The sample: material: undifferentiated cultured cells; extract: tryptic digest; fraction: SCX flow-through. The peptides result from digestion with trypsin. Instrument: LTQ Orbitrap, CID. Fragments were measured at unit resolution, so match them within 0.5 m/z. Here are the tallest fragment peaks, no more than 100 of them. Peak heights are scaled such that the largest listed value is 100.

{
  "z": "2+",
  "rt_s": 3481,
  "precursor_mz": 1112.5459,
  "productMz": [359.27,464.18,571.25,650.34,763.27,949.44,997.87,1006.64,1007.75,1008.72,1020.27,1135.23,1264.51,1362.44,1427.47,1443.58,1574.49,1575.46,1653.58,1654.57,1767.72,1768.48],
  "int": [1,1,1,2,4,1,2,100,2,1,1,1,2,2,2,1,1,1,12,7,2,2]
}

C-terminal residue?
That is lysine (K).

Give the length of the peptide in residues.
19 residues in total.

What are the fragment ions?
[(464.18, "y4"), (763.27, "y6"), (949.44, "y8"), (1264.51, "y11"), (1653.58, "y14"), (1006.64, "y17(2+)"), (571.25, "b5"), (1362.44, "b12"), (1443.58, "b13-H2O"), (1654.57, "y14+i")]

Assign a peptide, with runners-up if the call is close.
1. LVPFNPEYEDASVLWTESK, 99%